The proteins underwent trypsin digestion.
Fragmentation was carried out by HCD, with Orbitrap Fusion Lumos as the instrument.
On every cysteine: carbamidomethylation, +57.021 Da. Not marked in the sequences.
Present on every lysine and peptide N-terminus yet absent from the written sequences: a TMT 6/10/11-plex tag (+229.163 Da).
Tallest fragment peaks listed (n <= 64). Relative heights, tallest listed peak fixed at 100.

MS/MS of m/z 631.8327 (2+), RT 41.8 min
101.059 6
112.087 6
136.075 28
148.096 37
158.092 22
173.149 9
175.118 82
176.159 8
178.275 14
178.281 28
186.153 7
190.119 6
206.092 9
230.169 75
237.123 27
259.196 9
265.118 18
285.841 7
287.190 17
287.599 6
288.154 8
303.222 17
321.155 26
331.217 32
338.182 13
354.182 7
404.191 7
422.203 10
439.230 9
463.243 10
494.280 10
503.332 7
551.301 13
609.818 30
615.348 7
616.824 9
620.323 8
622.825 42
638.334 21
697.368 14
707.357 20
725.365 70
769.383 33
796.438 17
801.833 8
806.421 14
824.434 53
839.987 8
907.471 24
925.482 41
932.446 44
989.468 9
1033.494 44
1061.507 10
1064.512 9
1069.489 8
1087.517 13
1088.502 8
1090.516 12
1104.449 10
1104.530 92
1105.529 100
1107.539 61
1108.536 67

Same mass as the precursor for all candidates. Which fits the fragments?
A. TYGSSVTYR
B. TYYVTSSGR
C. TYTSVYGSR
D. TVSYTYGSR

Choice A (TYGSSVTYR). A count of matched b and y ions gives 12 for A, 5 for B, 5 for C and 3 for D.

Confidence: 0.99
Fragment ions:
m/z 175.118: y(1) +R
m/z 338.182: y(2) +Y
m/z 439.230: y(3) +T
m/z 769.383: y(7)
m/z 932.446: y(8) +Y
m/z 331.217: b(1) +T
m/z 494.280: b(2) +Y
m/z 551.301: b(3) +G
m/z 638.334: b(4) +S
m/z 725.365: b(5) +S
m/z 824.434: b(6) +V
m/z 925.482: b(7) +T
m/z 158.092: y(1)-17
m/z 321.155: y(2)-17
m/z 422.203: y(3)-17
m/z 620.323: b(4)-18
m/z 707.357: b(5)-18
m/z 806.421: b(6)-18
m/z 907.471: b(7)-18
m/z 303.222: a(1)
m/z 697.368: a(5)
m/z 796.438: a(6)
m/z 622.825: precursor-18^2+
m/z 237.123: int TY-28
m/z 265.118: int TY
m/z 288.154: int SVT
m/z 112.087: imm. R-17
m/z 136.075: imm. Y
m/z 230.169: whole tag